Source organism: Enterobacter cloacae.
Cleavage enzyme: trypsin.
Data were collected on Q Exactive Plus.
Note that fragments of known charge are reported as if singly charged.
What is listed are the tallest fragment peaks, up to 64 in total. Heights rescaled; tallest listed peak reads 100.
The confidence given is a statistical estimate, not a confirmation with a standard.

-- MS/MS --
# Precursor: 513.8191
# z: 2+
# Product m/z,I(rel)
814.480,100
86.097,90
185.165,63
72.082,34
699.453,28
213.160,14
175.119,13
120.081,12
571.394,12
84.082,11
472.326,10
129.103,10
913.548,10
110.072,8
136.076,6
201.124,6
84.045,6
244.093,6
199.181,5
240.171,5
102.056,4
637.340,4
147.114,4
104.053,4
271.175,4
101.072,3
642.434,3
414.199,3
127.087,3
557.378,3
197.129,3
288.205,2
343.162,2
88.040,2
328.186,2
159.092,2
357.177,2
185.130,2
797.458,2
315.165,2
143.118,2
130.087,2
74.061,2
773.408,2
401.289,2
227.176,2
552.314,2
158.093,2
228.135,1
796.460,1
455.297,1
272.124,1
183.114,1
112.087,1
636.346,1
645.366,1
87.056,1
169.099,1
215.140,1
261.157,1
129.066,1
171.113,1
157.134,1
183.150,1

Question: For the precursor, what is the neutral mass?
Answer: The value is 1025.624 Da, the product of (m/z − 1.00728) and 2.

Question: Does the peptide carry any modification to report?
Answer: No modifications to list.

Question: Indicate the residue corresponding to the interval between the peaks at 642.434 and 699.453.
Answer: The gap comes to 57.019. The residue that fits is glycine (G), residue mass 57.021.

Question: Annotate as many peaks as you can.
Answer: 175.119 y1 +R; 288.205 y2 +L; 401.289 y3 +I; 472.326 y4 +A; 571.394 y5 +V; 642.434 y6 +A; 699.453 y7 +G; 814.480 y8 +D; 913.548 y9 +V; 213.160 b2 +LV; 328.186 b3 +D; 158.093 y1-NH3; 271.175 y2-NH3; 455.297 y4-NH3; 797.458 y8-NH3; 185.165 a2; 101.072 internal GA-CO; 129.066 internal GA; 143.118 internal AV-CO; 157.134 internal AI-CO; 171.113 internal AV; 185.130 internal AI; 199.181 internal IL-CO; 227.176 internal IL; 228.135 internal GAV; 244.093 internal DGA; 272.124 internal VDG; 343.162 internal VDGA; 72.082 immonium V; 86.097 immonium L/I; 88.040 immonium D; 112.087 immonium R-NH3

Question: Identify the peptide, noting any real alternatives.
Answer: LVDGAVAILR
Certainty: 99%